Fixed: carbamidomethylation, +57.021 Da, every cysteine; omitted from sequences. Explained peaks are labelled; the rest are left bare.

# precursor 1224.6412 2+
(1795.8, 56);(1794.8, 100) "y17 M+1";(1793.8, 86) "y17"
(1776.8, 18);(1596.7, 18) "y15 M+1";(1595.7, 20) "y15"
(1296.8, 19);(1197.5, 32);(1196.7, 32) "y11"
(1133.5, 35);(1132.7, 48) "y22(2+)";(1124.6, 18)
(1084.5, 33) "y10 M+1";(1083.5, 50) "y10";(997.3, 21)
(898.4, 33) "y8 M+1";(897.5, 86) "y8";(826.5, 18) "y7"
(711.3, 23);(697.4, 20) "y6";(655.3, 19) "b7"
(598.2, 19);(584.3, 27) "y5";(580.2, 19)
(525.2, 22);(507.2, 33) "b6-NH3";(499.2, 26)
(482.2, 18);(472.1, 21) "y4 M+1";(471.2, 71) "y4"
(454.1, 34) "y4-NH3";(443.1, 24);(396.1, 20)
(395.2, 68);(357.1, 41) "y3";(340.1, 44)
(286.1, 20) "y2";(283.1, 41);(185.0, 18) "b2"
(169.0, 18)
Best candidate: LAPANGMPTGENVISVAELINAMK[Label:13C(6)15N(2)]
Confidence: very strong
Bonds covered: 12 of 23; Neutral mass: 2447.268 Da

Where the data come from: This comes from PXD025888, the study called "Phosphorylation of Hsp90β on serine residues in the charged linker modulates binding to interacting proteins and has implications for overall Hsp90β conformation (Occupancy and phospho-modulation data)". Species: Homo sapiens. Instrument used: Orbitrap Fusion. Fragments were measured at unit resolution, so match them within 0.5 m/z.